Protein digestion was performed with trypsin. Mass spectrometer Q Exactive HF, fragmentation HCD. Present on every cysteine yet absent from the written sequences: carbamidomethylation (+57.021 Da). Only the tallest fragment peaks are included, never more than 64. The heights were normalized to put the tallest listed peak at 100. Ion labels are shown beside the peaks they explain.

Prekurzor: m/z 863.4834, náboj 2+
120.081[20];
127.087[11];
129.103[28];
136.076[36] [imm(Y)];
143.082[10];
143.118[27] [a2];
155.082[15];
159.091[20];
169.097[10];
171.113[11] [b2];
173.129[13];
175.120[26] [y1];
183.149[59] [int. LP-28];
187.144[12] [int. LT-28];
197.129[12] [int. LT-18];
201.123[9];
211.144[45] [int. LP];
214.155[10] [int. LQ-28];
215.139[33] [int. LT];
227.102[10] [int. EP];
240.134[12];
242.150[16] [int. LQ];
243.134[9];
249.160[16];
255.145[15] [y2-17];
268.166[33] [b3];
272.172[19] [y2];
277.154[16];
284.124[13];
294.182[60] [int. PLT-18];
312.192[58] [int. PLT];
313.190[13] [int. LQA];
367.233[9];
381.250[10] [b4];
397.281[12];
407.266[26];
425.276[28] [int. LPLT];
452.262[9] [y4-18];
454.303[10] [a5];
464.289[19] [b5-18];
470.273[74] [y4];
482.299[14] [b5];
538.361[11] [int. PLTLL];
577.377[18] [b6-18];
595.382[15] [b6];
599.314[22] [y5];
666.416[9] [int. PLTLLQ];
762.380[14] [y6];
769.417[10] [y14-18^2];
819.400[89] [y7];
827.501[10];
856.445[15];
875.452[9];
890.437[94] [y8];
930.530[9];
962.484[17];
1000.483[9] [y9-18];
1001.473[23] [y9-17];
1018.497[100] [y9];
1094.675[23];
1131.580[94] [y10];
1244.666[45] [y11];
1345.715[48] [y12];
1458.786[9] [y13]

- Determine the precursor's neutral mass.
  1724.952 Da, the result of (m/z minus 1.00728) times 2.

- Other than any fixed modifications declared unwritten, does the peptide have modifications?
  The answer is no.

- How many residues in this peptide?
  16 residues.

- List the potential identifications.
  GLPLTLLQAGYEPTPR
Match probability: 0.99